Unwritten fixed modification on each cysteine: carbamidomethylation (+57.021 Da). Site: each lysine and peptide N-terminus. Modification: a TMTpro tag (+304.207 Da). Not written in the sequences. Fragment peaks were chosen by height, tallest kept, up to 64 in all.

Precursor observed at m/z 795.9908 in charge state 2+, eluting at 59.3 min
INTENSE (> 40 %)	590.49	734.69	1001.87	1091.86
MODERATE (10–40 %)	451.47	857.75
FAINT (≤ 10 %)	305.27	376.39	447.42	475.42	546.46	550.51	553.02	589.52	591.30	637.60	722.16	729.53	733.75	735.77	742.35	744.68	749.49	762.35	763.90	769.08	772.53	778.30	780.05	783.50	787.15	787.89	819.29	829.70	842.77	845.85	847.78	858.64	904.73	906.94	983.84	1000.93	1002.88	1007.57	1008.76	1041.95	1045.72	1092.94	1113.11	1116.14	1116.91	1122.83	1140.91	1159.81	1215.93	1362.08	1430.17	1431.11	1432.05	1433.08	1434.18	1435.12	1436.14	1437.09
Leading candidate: AVDPGLPSVK
Match probability: 0.99
Elemental formula: C60[13C]14H125N13[15N]4O20
Calculated monoisotopic mass: 1589.9638 Da
Intensity explained: 71%
Backbone bonds with an ion: 7 of 9
Protein match: Methyl-CpG-binding domain protein 1 (MBD1, Q9UIS9)
Location: 529-538
Organism: Homo sapiens
Measured neutral mass: 1589.967 Da
Peak annotations: 451.47: y1, 550.51: y2, 734.69: y4, 847.78: y5, 1001.87: y7, 1116.91: y8, 1215.93: y9, 376.39: b1, 475.42: b2, 590.49: b3, 744.68: b5, 857.75: b6, 1140.91: b9, 1122.83: b9-H2O, 787.15: parent-H2O^2, 591.30: b3 13C, 735.77: y4 13C, 858.64: b6 13C, 1002.88: y7 13C

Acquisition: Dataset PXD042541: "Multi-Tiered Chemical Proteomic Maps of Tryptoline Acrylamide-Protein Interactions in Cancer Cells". The origin of the sample is Homo sapiens. Recorded for this sample: strain: Ramos; material: cells. Digestion enzyme: trypsin. Dissociation method: CID. Fragment m/z values are accurate only to about 0.5.